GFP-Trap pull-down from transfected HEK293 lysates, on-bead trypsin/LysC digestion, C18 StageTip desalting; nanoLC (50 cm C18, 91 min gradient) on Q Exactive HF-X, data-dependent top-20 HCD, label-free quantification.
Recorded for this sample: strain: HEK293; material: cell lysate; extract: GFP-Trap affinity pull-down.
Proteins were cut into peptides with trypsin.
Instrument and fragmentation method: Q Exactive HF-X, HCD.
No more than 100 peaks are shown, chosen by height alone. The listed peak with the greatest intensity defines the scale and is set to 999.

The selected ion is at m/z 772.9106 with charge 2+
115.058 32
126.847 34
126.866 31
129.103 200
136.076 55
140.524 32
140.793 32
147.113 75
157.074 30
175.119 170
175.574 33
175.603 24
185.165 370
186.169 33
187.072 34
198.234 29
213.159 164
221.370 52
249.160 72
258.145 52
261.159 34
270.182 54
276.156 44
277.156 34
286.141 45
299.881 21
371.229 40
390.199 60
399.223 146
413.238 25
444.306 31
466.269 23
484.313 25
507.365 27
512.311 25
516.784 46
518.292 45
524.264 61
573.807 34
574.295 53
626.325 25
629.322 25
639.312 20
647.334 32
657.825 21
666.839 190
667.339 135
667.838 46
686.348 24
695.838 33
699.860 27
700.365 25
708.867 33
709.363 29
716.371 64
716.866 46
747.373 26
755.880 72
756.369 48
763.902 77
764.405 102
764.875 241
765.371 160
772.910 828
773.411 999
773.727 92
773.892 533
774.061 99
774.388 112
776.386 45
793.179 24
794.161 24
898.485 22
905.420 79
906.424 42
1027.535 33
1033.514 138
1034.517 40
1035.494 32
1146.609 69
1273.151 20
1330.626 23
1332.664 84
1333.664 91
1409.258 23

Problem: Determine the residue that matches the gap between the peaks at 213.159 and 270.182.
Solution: They sit 57.023 apart, and that matches glycine (G) (residue mass 57.021).

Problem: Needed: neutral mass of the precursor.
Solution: From (m/z − 1.00728) × 2 we get 1543.807 Da.

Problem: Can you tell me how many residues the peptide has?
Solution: 13 residues in total.

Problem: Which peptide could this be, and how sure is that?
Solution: LVGEIKEEEKNEK
Match confidence: very high, 99%
Other contenders: none

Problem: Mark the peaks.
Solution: 773.411 is precursor++ M+1 | 772.910 is precursor++ | 185.165 is a2 | 129.103 is y1-H2O | 666.839 is y11++ | 213.159 is b2 | 399.223 is b4 | 1033.514 is y8 | 667.339 is y11++ M+1 | 764.405 is precursor-NH3++ | 1333.664 is y11 M+1 | 1332.664 is y11 | 905.420 is y7 | 763.902 is precursor-H2O++ | 147.113 is y1 | 1146.609 is y9 | 716.371 is y12++ | 390.199 is y3 | 270.182 is b3 | 258.145 is y2-H2O | 667.838 is y11++ M+2 | 286.141 is int. VGE | 518.292 is y4 | 776.386 is y6 | 276.156 is y2 | 906.424 is y7 M+1 | 371.229 is a4 | 1034.517 is y8 M+1 | 187.072 is int. GE | 573.807 is y9++ | 1027.535 is b9 | 186.169 is a2 M+1 | 647.334 is y5 | 699.860 is b12++ | 626.325 is b11-H2O++ | 512.311 is b5 | 700.365 is b12++ M+1 | 484.313 is a5 | 629.322 is y5-H2O | 898.485 is b8 | 657.825 is y11-H2O++

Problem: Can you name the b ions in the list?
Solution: b2, b3, b4, b5, b8, b9 and b12.

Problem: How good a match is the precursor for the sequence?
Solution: The calculated value is m/z 772.9120, and the resulting error is -1.7 ppm.

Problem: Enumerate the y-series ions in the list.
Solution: y1, y2, y3, y4, y5, y6, y7, y8, y9, y11 and y12.

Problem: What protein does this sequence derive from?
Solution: Protein SGT1 homolog (SUGT1, Q9Y2Z0), residues 290 to 302.